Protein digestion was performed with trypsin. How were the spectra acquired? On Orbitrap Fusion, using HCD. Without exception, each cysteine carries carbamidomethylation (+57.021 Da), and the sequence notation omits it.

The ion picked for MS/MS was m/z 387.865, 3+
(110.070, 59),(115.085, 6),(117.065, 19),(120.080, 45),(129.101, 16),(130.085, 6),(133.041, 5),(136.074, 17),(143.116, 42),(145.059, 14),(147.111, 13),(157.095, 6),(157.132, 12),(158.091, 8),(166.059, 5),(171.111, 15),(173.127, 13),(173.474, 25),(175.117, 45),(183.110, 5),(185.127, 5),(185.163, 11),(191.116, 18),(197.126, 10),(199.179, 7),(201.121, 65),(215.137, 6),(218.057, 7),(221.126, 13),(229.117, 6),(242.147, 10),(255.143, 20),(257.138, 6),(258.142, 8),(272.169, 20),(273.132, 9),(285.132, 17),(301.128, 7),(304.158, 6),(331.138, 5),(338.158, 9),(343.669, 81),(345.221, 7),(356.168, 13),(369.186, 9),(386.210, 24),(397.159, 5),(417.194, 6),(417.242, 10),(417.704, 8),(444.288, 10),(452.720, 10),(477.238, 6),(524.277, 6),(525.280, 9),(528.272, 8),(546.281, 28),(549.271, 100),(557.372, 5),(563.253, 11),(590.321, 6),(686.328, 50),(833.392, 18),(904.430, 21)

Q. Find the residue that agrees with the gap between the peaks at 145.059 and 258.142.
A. Observed 113.083, residue mass 113.084, matched to leucine or isoleucine (L/I).

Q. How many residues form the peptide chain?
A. Number of residues: 10.

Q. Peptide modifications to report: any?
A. None.

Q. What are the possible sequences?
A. SGIAFHYNPR - secure, 99%

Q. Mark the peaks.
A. 175.12 y1 +R; 272.17 y2 +P; 386.21 y3 +N; 549.27 y4 +Y; 686.33 y5 +H; 343.67 y5 2+; 833.39 y6 +F; 904.43 y7 +A; 452.72 y7 2+; 145.06 b2 +SG; 258.14 b3 +I; 158.09 y1-NH3; 255.14 y2-NH3; 369.19 y3-NH3; 117.07 a2; 143.12 internal GI-CO; 157.13 internal IA-CO; 171.11 internal GI; 185.13 internal IA; 242.15 internal GIA; 257.14 internal FH-CO; 273.13 internal HY-CO; 285.13 internal FH; 301.13 internal HY; 356.17 internal AFH; 110.07 immonium H; 120.08 immonium F; 136.07 immonium Y

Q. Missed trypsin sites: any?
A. Missed cleavages: none.

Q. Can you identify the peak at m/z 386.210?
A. m/z 386.210, ion y3, the last 3 residues (NPR), charge 1+.

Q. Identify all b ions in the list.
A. b2 and b3.

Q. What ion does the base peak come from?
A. The m/z 549.271 peak is y4, meaning the last 4 residues (YNPR), charge 1+.